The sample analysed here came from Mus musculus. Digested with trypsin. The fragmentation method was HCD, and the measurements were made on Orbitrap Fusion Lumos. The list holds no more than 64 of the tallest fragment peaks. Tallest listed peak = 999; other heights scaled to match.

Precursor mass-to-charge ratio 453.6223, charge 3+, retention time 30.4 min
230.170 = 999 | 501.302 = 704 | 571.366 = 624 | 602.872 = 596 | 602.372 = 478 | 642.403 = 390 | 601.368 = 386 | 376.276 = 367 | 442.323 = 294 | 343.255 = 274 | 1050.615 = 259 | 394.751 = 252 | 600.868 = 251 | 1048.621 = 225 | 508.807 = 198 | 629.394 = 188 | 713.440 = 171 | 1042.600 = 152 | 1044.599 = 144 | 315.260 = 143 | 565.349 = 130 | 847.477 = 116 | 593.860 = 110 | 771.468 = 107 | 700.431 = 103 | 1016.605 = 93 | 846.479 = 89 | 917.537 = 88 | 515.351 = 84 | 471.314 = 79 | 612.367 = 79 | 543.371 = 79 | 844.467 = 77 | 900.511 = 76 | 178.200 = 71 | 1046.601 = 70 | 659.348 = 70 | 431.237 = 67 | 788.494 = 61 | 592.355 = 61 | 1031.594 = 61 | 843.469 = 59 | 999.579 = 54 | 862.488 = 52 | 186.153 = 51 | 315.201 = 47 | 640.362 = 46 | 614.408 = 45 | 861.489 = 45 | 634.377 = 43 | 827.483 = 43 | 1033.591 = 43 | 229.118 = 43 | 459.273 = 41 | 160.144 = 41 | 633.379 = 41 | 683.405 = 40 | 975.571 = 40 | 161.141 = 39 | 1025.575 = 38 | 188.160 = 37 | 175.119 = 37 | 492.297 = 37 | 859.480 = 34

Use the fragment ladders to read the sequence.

The 3+ precursor at m/z 453.6223 corresponds to a neutral mass of 1357.845 Da.

y series, C-terminal end first, starting from the mass of water plus a proton (19.018):
y1 376.276: +357.258 = K(+229.16)
y ion 788.494: +412.218 = unidentified residues
y ion 917.537: +129.043 = E
y ion 1016.605: +99.068 = V
Last y -> MH+ (whole peptide): 342.25 = L/I with the terminal +229.16

b ions, from the N-terminus, starting at a proton (1.007):
b1 343.255: +342.248 = L/I with the terminal +229.16
b2 442.323: +99.068 = V
b3 571.366: +129.043 = E
b4 642.403: +71.037 = A
b5 713.440: +71.037 = A
b6 827.483: +114.043 = N
From the final b ion to the whole peptide (MH+ minus water): 513.36 = a gap, perhaps K(+229.16) + R

Joining the ladders at b 827.483 and y 376.276: 156.10 = R

The matched sequence, [TMT6plex]-IVEAANRK[TMT6plex], has a theoretical mass of 1357.845 Da. The steps do not tell L from I, so the letters chosen there are not shown by the ladders.

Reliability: almost certain, 99%
Interpreted peaks: 230.17 = tag ion, 315.20 = y3-17^2, 315.26 = a1, 343.26 = b1, 376.28 = y1, 394.75 = y5^2, 442.32 = b2, 459.27 = y6^2, 492.30 = b7^2, 508.81 = y7^2, 515.35 = y2-17, 543.37 = a3, 571.37 = b3, 614.41 = a4, 629.39 = y3-17, 642.40 = b4, 700.43 = y4-17, 713.44 = b5, 771.47 = y5-17, 788.49 = y5, 827.48 = b6, 900.51 = y6-17, 917.54 = y6, 999.58 = y7-17, 1016.61 = y7